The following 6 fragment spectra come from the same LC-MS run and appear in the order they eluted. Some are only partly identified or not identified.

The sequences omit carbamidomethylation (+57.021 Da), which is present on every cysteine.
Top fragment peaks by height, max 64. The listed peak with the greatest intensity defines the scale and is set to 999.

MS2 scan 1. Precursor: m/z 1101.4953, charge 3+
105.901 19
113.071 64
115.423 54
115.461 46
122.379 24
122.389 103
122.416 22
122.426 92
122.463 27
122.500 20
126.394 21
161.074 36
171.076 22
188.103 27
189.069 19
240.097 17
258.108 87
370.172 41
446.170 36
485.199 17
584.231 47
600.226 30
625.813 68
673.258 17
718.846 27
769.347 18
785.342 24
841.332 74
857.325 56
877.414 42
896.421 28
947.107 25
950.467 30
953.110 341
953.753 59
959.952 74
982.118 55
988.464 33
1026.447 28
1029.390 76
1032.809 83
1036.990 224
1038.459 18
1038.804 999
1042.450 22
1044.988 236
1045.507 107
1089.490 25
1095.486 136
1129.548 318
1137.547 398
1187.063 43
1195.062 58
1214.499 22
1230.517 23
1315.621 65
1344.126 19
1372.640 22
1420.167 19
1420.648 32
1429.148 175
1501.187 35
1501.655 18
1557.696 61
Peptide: GMP[Oxidation]GSP[Oxidation]GGPGSDGKP[Oxidation]GPP[Oxidation]GSQGESGRP[Oxidation]GPP[Oxidation]GPSGPR (confidence 30%)
Peak identities:
161.074 → a2
189.069 → b2
240.097 → internal P[Oxidation]GS-H2O
258.108 → internal P[Oxidation]GS
446.170 → b5
485.199 → internal P[Oxidation]GSP[Oxidation]GG
625.813 → y13^2
673.258 → b8
718.846 → y15^2
950.467 → y10
959.952 → y20^2
988.464 → y21^2
1029.390 → b12
1038.804 → y34^3
1044.988 → y22^2
1095.486 → parent-H2O^3
1137.547 → y24^2
1195.062 → y25^2
1214.499 → b14
1315.621 → y28^2
1344.126 → y29^2
1372.640 → y30^2
1420.167 → y31-H2O^2
1420.648 → y31-NH3^2
1429.148 → y31^2
1501.187 → y33^2
1557.696 → y34^2

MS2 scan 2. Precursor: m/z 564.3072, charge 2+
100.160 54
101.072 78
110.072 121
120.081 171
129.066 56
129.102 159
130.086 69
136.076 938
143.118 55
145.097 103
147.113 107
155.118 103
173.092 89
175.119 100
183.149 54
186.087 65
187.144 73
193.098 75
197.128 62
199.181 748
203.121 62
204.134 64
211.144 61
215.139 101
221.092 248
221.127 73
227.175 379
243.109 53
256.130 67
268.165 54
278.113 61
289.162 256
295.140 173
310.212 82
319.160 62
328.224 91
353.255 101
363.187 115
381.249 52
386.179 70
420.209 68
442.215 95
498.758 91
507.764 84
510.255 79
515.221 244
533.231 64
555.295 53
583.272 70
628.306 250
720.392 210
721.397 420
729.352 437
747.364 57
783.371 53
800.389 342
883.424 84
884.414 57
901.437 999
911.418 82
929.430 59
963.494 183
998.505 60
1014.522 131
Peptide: ILTATIEN[Ammonia-loss]NR (confidence 70%); else ILTATIENN[Ammonia-loss]R (confidence 5%)
Peak identities for the leading candidate:
145.097 → internal TA-CO
173.092 → internal TA
175.119 → y1
187.144 → internal LT-CO
197.128 → internal LT-H2O
199.181 → a2
215.139 → internal LT
227.175 → b2
289.162 → y2
310.212 → b3-H2O
328.224 → b3
381.249 → b4-H2O
386.179 → y3
442.215 → y8-H2O^2
498.758 → y9-H2O^2
507.764 → y9^2
515.221 → y4
628.306 → y5
729.352 → y6
783.371 → y7-NH3
800.389 → y7
883.424 → y8-H2O
884.414 → y8-NH3
901.437 → y8
1014.522 → y9

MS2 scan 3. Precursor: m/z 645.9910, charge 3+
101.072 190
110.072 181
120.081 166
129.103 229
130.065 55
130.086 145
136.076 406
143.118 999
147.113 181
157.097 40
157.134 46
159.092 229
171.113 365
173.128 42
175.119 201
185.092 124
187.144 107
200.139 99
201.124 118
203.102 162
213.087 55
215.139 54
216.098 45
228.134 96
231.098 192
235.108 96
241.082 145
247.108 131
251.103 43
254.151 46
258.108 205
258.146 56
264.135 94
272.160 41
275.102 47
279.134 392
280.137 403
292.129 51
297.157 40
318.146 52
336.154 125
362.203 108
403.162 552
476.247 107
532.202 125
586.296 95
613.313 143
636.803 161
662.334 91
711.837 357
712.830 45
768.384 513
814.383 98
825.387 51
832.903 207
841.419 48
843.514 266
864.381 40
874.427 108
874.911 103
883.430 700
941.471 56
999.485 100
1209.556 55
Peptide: AVTELGRP[Oxidation]AAEYWNSQK (confidence 70%)
Peak identities:
101.072 → immonium Q
129.103 → y1-H2O
130.086 → y1-NH3
136.076 → immonium Y
143.118 → a2
147.113 → y1
157.097 → internal P[Oxidation]A-CO
159.092 → immonium W
171.113 → b2
173.128 → internal VT-CO
185.092 → internal P[Oxidation]A
201.124 → internal VT
203.102 → internal TE-CO
213.087 → internal TE-H2O
216.098 → internal SQ
231.098 → internal TE
254.151 → b3-H2O
258.146 → y2-NH3
272.160 → b3
362.203 → y3
476.247 → y4
662.334 → y5
711.837 → y12^2
768.384 → y13^2
825.387 → y6
832.903 → y14^2
874.427 → y15-H2O^2
874.911 → y15-NH3^2
883.430 → y15^2
1209.556 → y10

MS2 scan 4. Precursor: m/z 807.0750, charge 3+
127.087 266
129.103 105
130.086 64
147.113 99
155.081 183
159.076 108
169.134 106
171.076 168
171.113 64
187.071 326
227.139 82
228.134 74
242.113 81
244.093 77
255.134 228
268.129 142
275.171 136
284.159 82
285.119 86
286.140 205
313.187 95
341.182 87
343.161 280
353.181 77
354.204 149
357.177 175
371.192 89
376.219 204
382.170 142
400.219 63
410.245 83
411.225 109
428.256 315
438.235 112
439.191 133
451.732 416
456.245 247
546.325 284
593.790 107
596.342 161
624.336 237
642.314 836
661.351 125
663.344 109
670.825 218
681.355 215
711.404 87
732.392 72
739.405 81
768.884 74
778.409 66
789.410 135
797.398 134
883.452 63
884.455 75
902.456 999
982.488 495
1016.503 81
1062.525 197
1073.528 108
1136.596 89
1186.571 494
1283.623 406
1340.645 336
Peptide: no peptide assigned

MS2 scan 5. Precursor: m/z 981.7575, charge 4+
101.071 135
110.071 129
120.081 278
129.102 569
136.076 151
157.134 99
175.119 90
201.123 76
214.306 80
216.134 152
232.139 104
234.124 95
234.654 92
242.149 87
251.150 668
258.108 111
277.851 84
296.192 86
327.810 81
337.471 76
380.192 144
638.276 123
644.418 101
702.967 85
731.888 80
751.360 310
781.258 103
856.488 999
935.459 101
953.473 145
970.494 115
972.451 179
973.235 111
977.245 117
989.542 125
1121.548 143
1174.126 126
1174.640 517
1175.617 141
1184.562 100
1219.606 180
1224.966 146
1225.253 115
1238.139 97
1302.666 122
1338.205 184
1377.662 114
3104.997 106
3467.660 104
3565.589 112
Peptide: LHEEEIQELQAQIQEQHVQ[Deamidated]IDVDVSKPDLTAALR (confidence 50%); else LHEEEIQELQAQ[Deamidated]IQEQHVQIDVDVSKPDLTAALR (confidence 10%); else LHEEEIQELQAQIQEQ[Deamidated]HVQIDVDVSKPDLTAALR (confidence 10%); else LHEEEIQELQAQIQ[Deamidated]EQHVQIDVDVSKPDLTAALR (confidence 10%)
Peak identities for the leading candidate:
101.071 → immonium Q
110.071 → immonium H
175.119 → y1
216.134 → internal SK
242.149 → internal IQ
251.150 → b2
258.108 → internal QE
380.192 → b3
638.276 → b5
751.360 → b6
856.488 → y8
977.245 → parent-H2O^4
989.542 → y18^2
1121.548 → b9
1338.205 → y24^2
1377.662 → b23^2

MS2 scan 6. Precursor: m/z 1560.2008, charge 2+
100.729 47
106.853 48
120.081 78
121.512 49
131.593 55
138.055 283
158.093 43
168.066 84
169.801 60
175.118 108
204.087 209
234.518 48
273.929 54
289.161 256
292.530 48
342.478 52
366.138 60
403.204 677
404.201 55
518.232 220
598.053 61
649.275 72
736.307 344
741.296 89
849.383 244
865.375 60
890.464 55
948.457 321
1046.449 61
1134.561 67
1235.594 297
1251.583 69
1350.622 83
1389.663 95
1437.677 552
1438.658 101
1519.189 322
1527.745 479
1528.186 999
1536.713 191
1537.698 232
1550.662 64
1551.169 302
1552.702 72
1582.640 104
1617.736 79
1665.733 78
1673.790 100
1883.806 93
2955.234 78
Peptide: MFFDAELSQM[Oxidation]QTHVSDTSVVLSMDNNR with an M+1 precursor (confidence 95%)
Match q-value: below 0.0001
Peak identities:
120.081 → immonium F
158.093 → y1-NH3
175.118 → y1
289.161 → y2
403.204 → y3
518.232 → y4
649.275 → y5
736.307 → y6
741.296 → b6
849.383 → y7
948.457 → y8
1134.561 → y10
1235.594 → y11
1350.622 → y12
1437.677 → y13
1536.713 → y14
1551.169 → parent-NH3^2
1582.640 → b13
1617.736 → b14-CH4SO
1673.790 → y15
1883.806 → b16

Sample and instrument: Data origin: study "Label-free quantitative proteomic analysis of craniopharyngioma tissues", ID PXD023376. This sample is of Homo sapiens origin. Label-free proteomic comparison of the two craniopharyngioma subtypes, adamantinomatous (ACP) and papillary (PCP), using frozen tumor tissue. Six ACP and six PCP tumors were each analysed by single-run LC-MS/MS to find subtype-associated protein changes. Experimental condition: material: tumor tissue; clinical group: papillary craniopharyngioma. Proteins were subjected to digestion with trypsin. MS/MS on Q Exactive Plus, fragmentation by HCD.